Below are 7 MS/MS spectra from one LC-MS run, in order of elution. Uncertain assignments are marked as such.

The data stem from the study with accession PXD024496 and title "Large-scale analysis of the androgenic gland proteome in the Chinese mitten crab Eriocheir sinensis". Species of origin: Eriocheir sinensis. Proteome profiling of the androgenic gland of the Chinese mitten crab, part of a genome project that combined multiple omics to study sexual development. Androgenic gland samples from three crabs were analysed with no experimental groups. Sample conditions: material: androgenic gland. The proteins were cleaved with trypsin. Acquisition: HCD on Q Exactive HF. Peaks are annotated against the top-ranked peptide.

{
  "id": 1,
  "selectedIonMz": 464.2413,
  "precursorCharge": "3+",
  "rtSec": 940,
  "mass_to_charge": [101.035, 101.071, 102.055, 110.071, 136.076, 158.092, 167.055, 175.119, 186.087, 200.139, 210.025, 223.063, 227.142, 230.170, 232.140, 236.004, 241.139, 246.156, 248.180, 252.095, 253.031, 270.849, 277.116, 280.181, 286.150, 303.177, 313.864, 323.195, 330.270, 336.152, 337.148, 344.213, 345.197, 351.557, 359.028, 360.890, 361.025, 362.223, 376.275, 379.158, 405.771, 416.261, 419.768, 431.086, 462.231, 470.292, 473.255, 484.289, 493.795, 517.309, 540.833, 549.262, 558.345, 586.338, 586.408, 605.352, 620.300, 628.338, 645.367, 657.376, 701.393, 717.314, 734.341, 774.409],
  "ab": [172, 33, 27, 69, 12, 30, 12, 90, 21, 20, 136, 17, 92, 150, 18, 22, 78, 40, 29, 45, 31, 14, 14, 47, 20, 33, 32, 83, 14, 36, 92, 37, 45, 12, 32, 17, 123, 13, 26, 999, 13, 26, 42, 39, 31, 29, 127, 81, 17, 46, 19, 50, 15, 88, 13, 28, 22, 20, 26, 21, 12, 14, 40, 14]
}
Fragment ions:
ion	m/z
y1 +R	175.12
y2 +A	246.16
y4 +SE	462.23
y5 +S	549.26
y6 +A	620.30
y7 +N	734.34
b1 +(+229.16)-N(+0.98)	345.20
b2 +Q	473.26
b3 +L	586.34
b4 +A	657.38
y1-NH3	158.09
y7-NH3	717.31
a3	558.35
Imm-Q	101.07
Imm-E	102.06
intact tag	230.17
Proposed sequence: (+229.16)-N(+0.98)QLANASSEAR
Estimated confidence: favoured, 80%
Runners-up: (+229.16)-NQ(+0.98)LANASSEAR (outside chance, 20%)
From protein: superoxide dismutase (MnSOD, I6LKW8) | Location: 29-39 | Precursor neutral mass: 1389.702 Da

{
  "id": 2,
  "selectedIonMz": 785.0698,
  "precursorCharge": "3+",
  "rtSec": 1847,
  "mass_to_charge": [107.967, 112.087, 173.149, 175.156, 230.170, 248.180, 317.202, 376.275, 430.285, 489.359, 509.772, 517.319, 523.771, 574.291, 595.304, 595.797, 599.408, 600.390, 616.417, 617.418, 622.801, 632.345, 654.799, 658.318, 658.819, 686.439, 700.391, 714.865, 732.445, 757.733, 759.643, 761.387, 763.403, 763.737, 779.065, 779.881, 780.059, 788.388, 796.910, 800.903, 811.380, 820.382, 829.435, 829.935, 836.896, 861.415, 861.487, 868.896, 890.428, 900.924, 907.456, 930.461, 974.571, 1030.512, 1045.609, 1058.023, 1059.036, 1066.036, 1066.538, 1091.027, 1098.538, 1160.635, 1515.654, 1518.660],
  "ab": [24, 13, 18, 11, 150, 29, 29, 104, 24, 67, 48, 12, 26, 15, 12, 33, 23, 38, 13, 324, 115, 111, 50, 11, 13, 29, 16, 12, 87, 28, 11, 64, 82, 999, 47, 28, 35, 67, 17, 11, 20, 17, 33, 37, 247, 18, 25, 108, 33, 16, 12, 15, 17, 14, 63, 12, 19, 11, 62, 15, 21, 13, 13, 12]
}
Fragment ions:
ion	m/z
y1 +K(+229.16)	376.28
y2 +L	489.36
y3 +Q	617.42
y4 +N(+0.98)	732.45
y5 +E	861.49
y6 +L	974.57
y7 +A	1045.61
y8 +D	1160.64
y11++ +ERM(+15.99)	796.91
b1 +(+229.16)-S	317.20
b2 +L	430.29
b3 +S	517.32
b4 +D	632.35
b5 +E	761.39
b6 +E	890.43
b7++ +R	523.77
b9++ +M(+15.99)D	654.80
b12++ +ALE	811.38
b13++ +N(+0.98)	868.90
y3-H2O	599.41
y3-NH3	600.39
precursor-CH4SO+++	763.74
precursor-H2O+++	779.07
Imm-R-NH3	112.09
intact tag	230.17
Proposed sequence: (+229.16)-SLSDEERM(+15.99)DALEN(+0.98)QLK(+229.16)
Estimated confidence: secure, 99%
Backbone bonds with an ion: 15 of 15 | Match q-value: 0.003 | From protein: Tropomyosin (A4URH3) | Location: 134-149 | Precursor neutral mass: 2352.188 Da

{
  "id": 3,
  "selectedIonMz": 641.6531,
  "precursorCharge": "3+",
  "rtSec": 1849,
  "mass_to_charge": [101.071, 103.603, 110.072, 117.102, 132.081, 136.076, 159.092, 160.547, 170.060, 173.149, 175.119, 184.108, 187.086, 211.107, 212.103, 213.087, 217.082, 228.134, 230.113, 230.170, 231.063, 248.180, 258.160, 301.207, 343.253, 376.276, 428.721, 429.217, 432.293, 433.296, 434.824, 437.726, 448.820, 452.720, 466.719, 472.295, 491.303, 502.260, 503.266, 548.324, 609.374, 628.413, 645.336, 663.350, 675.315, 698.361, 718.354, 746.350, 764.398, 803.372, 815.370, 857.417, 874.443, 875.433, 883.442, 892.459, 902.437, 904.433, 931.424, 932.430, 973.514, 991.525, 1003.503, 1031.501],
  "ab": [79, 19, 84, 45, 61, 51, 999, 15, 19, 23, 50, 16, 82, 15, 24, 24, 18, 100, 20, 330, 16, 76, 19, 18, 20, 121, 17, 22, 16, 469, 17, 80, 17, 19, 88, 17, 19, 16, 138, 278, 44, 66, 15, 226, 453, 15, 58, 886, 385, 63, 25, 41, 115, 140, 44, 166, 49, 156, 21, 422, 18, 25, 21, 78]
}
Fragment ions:
ion	m/z
y1 +K(+229.16)	376.28
y2 +G	433.30
y3 +D	548.32
y4 +D	663.35
y5 +T	764.40
y6 +Q	892.46
y7 +V	991.53
b1 +(+229.16)-A	301.21
b3 +SN(+0.98)	503.27
b5 +GD	675.32
b6 +A	746.35
b7 +W	932.43
b8 +V	1031.50
y4-H2O	645.34
y6-H2O	874.44
y6-NH3	875.43
y6-H2O++	437.73
y7-H2O	973.51
y13-NH3++	803.37
a6	718.35
a7	904.43
a8	1003.50
internal QT-H2O	212.10
internal TD	217.08
internal VQ	228.13
internal QT	230.11
internal DD	231.06
Imm-Q	101.07
Imm-W	159.09
intact tag	230.17
Proposed sequence: (+229.16)-ASN(+0.98)GDAWVQTDDGK(+229.16)
Estimated confidence: secure, 98%
Backbone bonds with an ion: 11 of 13 | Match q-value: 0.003 | Precursor neutral mass: 1921.937 Da

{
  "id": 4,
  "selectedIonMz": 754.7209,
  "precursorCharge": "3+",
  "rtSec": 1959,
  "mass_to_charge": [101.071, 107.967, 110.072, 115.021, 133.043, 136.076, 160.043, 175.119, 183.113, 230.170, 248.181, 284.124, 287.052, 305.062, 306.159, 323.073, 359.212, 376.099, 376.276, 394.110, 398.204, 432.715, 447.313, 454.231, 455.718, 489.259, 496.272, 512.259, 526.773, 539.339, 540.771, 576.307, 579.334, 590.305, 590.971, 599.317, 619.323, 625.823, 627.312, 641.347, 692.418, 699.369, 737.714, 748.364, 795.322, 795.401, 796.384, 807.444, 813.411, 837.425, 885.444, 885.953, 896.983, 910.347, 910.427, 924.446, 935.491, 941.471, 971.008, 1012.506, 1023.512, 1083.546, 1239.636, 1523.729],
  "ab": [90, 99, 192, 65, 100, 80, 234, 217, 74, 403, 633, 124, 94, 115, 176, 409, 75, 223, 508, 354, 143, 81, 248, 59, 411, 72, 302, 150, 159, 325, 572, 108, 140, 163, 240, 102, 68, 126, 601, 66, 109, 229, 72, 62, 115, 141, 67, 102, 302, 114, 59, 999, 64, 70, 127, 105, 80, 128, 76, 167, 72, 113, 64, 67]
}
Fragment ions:
ion	m/z
y1 +K(+229.16)	376.28
y2 +Y	539.34
y3 +C(+57.02)	699.37
y4 +N	813.41
y5 +Q	941.47
y6 +A	1012.51
y7 +A	1083.55
y9 +GV	1239.64
b1 +(+229.16)-E	359.21
b2 +H	496.27
b3 +M	627.31
b5 +PA	795.40
b5++	398.20
b6 +N(+0.98)	910.43
b6++	455.72
b7 +I	1023.51
b7++	512.26
b8++ +G	540.77
b9++ +V	590.31
b10++ +A	625.82
y4-NH3	796.38
y5-NH3	924.45
a3	599.32
internal PAN(+0.98)	284.12
internal PAN(+0.98)IG	454.23
Imm-Q	101.07
Imm-H	110.07
Imm-C(cam)	133.04
Imm-Y	136.08
intact tag	230.17
Proposed sequence: (+229.16)-EHMPAN(+0.98)IGVAAQNC(+57.02)YK(+229.16)
Estimated confidence: secure, 99%
Backbone bonds with an ion: 14 of 15 | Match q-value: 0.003 | From protein: Triosephosphate isomerase (E2IQA7) | Location: 53-68 | Precursor neutral mass: 2261.141 Da

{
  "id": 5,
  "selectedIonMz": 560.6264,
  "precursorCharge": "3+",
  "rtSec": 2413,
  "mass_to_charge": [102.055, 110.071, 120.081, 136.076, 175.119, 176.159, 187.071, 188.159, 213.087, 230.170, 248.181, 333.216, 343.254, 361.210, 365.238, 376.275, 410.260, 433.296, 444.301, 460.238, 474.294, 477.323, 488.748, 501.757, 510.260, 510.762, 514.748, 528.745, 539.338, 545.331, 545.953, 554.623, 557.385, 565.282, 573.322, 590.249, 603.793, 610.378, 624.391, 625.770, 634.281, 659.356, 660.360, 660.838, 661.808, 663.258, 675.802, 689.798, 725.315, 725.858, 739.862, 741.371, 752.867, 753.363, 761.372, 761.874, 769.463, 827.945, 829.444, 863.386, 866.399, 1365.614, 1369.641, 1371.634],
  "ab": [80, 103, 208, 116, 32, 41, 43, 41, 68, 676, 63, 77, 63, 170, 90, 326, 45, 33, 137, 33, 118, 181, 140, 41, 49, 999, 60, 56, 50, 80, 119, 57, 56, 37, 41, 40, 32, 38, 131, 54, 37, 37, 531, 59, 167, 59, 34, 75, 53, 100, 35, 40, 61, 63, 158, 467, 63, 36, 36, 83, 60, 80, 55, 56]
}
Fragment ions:
ion	m/z
y1 +K(+229.16)	376.28
y2 +T	477.32
y3 +F	624.39
y6++ +SGE(+21.98)	460.24
y7++ +T	510.76
y9++ +AD	603.79
b1 +(+229.16)-M	361.21
b2 +L	474.29
b3 +A	545.33
b4 +D	660.36
y7-H2O++	501.76
a1	333.22
precursor-H2O+++	554.62
internal AD	187.07
Imm-F	120.08
intact tag	230.17
Proposed sequence: (+229.16)-MLADTSGEFTK(+229.16) with a sodium ion in place of a proton (+21.982 Da); the site is not settled
Estimated confidence: probable, 90%
From protein: Peroxiredoxin-5 (Prx5, A0A7G3WD94) | Location: 121-131 | Precursor neutral mass: 1678.857 Da

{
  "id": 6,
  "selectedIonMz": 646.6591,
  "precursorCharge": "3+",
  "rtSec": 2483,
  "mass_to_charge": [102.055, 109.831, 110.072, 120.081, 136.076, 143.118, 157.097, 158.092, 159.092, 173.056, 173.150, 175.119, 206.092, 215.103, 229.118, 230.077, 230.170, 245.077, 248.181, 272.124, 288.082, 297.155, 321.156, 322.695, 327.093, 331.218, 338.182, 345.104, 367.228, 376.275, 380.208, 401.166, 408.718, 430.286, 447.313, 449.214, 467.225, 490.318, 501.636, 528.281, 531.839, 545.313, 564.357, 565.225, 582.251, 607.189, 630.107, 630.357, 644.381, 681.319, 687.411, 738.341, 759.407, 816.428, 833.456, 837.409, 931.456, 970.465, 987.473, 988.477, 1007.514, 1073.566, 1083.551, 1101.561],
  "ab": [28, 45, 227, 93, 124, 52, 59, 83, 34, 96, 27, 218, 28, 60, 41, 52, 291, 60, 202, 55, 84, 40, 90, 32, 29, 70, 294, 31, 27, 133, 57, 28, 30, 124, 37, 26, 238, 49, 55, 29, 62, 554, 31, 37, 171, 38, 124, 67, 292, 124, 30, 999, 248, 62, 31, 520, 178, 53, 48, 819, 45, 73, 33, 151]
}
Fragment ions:
ion	m/z
y1 +R	175.12
y2 +Y	338.18
y3 +E	467.23
y4 +D	582.25
y5 +V	681.32
y6 +G	738.34
y7 +V	837.41
y9 +GL	1007.51
b1 +(+229.16)-T	331.22
b2 +V	430.29
b3 +D	545.31
b4 +V	644.38
b5 +N(+0.98)	759.41
b6 +G	816.43
b7 +D	931.46
b8 +G	988.48
b9 +L	1101.56
y1-NH3	158.09
y2-NH3	321.16
y3-H2O	449.21
y4-NH3	565.23
b8-H2O	970.47
b9-H2O	1083.55
a9	1073.57
internal VG	157.10
internal N(+0.98)G	173.06
internal VD	215.10
internal GDG	230.08
internal DE	245.08
internal VN(+0.98)G	272.12
internal N(+0.98)GD	288.08
internal N(+0.98)GDG	345.10
internal GVDE	401.17
Imm-E	102.06
Imm-Y	136.08
intact tag	230.17
Proposed sequence: (+229.16)-TVDVN(+0.98)GDGLVGVDEYR
Estimated confidence: secure, 99%
Backbone bonds with an ion: 15 of 15 | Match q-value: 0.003 | From protein: Sarcoplasmic calcium-binding protein variant a (SCPa, A0A0B5JEF0) | Location: 112-127 | Precursor neutral mass: 1936.955 Da

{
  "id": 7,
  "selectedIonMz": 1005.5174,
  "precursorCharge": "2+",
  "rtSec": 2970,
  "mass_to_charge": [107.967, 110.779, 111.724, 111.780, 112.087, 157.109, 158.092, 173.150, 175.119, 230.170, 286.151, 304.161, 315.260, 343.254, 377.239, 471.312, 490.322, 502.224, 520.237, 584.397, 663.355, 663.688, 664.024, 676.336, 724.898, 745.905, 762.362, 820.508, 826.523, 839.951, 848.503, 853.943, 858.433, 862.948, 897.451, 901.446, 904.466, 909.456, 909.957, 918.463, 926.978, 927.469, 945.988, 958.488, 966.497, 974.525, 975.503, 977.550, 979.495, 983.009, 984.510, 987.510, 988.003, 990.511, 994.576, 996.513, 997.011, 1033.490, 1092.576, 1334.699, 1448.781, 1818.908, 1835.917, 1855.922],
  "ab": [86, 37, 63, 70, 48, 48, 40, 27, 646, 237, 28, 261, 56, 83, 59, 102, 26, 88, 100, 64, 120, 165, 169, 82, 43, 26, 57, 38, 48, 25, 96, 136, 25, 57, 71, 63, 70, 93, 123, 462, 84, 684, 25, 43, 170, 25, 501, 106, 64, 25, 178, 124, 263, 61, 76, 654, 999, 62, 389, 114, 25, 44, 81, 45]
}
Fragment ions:
ion	m/z
y1 +R	175.12
y2 +E	304.16
y4 +SE	520.24
y5 +R	676.34
y7 +LE	918.46
y8 +D	1033.49
b1 +(+229.16)-I	343.25
b2 +Q	471.31
b3 +L	584.40
b5 +LE(+21.98)	848.50
b6 +E	977.55
b7 +D	1092.58
b9 +LE	1334.70
b10++ +R	745.91
b12++ +SE	853.94
b13 +E	1835.92
y1-H2O	157.11
y1-NH3	158.09
y2-H2O	286.15
y4-H2O	502.22
b13-NH3	1818.91
b13-H2O++	909.46
b13-NH3++	909.96
a1	315.26
a5	820.51
precursor-H2O++	996.51
precursor-NH3++	997.01
Imm-R-NH3	112.09
intact tag	230.17
Proposed sequence: (+229.16)-IQLLEEDLERSEER + a sodium ion in place of a proton (+21.982 Da) (site open)
Estimated confidence: probable, 90%
From protein: Tropomyosin (A4URH3) | Location: 92-105 | Precursor neutral mass: 2009.020 Da